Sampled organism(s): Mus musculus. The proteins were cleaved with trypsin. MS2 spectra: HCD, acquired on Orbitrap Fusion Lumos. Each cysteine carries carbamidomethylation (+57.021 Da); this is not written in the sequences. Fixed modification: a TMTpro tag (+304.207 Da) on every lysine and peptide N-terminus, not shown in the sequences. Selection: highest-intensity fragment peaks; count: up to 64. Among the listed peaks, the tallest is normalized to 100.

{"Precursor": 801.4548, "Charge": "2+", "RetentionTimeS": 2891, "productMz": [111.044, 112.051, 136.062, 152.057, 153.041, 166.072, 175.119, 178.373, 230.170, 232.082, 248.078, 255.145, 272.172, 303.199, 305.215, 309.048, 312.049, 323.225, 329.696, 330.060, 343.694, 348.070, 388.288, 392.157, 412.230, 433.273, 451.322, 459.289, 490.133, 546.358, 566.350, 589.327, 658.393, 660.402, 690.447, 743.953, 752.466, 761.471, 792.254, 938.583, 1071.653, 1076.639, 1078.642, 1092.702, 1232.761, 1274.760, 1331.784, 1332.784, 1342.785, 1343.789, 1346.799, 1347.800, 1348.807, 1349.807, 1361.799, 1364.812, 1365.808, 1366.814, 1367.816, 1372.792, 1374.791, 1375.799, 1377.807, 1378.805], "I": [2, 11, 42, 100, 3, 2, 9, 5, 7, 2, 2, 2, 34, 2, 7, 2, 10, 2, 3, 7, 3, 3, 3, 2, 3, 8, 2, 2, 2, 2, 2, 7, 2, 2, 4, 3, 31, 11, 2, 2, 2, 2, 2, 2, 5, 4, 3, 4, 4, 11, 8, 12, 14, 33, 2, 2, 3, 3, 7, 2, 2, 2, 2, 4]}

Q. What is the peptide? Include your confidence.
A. QINKAS[+79.9663]PR [firm]

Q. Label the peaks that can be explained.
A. 175.119 y1, 272.172 y2, 433.273 b1, 546.358 b2, 660.402 b3, 1092.702 b4, 255.145 y2-NH3, 412.230 y4-H3PO4, 1071.653 y7-H3PO4, 1232.761 b6-H3PO4, 752.466 p-H3PO4++, 305.215 tag ion

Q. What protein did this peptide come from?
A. Translocon-associated protein subunit alpha (Ssr1, Q9CY50), residues 263 to 270.

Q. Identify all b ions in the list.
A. b1, b2, b3 and b4.

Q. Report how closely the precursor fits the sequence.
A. The m/z calculates to 801.4546, so the error is +0.2 ppm.